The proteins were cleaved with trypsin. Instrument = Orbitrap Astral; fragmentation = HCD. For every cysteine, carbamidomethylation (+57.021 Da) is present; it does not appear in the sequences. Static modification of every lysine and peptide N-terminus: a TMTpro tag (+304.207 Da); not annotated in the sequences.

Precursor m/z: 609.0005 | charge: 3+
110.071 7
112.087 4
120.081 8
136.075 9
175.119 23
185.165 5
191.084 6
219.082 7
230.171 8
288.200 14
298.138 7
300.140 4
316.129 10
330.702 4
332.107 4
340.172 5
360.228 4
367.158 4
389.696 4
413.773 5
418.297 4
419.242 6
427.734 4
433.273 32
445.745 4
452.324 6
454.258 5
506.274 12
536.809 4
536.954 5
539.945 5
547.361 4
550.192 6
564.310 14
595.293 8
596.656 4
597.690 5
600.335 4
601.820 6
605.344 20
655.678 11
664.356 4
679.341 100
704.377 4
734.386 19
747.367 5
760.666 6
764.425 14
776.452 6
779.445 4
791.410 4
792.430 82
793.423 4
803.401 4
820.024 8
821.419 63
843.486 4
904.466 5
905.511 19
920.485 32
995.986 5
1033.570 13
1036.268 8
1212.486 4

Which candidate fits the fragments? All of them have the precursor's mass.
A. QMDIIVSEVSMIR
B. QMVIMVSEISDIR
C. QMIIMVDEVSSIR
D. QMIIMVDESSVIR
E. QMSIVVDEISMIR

A

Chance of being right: 99%
Fragment assignments: 175.119 y1; 288.200 y2; 419.242 y3; 506.274 y4; 605.344 y5; 734.386 y6; 821.419 y7; 920.485 y8; 1033.570 y9; 433.273 b1; 564.310 b2; 679.341 b3; 792.430 b4; 905.511 b5; 803.401 y7-H2O; 764.425 a4; 191.084 SM-CO internal; 219.082 SM internal; 112.087 Imm-R-NH3